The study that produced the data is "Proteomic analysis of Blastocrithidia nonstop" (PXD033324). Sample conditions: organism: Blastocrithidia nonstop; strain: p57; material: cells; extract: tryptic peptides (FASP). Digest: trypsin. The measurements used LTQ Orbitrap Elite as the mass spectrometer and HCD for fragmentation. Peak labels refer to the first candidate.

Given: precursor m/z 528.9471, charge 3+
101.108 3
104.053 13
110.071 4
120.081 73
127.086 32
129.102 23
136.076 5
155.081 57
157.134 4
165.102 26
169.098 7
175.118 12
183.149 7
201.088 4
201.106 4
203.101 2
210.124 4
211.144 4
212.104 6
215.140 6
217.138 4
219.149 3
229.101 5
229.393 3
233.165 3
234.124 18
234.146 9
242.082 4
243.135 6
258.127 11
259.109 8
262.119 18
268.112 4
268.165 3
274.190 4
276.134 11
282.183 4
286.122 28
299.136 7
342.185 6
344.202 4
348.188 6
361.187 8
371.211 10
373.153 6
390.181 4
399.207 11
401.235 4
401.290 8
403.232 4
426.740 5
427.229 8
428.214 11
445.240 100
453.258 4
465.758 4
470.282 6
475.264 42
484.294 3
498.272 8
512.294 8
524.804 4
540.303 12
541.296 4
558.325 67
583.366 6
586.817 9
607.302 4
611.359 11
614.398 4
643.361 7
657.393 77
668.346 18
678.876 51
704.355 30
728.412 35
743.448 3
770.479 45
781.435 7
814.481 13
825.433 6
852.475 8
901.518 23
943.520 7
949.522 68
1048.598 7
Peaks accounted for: {"y1": 175.118, "y2": 274.190, "y3": 403.232, "y5": 668.346, "y6": 781.435, "y7": 852.475, "y7++": 426.740, "y8": 949.522, "y8++": 475.264, "y9": 1048.598, "y9++": 524.804, "b2": 276.134, "b3": 390.181, "b2-H2O": 258.127, "b2-NH3": 259.109, "b3-NH3": 373.153, "int. VPA": 268.165, "int. PAI": 282.183, "int. NFV": 361.187, "imm(H)": 110.071, "imm(F)": 120.081}
Peptide call: FQNFVPAIQHEVR
Confidence: almost certain, 99%
Could also be: none found
Modifications: none; Chemical formula: C73H109N21O19; Calculated monoisotopic mass: 1583.8209 Da; Intensity explained: 25%; Backbone bonds with an ion: 10 of 12; Precursor neutral mass: 1583.819 Da